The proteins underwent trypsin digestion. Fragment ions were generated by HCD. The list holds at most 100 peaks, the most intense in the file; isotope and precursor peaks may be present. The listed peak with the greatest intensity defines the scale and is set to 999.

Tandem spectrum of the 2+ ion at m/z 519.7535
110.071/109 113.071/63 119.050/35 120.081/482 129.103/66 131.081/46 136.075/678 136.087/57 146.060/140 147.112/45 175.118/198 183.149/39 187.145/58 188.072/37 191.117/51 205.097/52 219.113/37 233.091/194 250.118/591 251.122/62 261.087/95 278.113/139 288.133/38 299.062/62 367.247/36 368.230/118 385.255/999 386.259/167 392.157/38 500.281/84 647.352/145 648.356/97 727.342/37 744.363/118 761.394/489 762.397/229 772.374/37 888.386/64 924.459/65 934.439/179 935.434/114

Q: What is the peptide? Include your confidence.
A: NYNFDPIR, probability 99%

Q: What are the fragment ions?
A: {"175.12": "y1 +R", "385.26": "y3 +PI", "500.28": "y4 +D", "647.35": "y5 +F", "761.39": "y6 +N", "924.46": "y7 +Y", "278.11": "b2 +NY", "392.16": "b3 +N", "367.25": "y3-H2O", "368.23": "y3-NH3", "744.36": "y6-NH3", "261.09": "b2-NH3", "250.12": "a2", "120.08": "F immonium", "136.08": "Y immonium", "251.12": "a2 M+1", "386.26": "y3 M+1", "648.36": "y5 M+1", "762.40": "y6 M+1"}

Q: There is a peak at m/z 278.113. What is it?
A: The ion b2 gives the peak at m/z 278.113; it corresponds to the first 2 residues (NY), charge 1+.

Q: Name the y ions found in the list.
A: y1, y3, y4, y5, y6 and y7.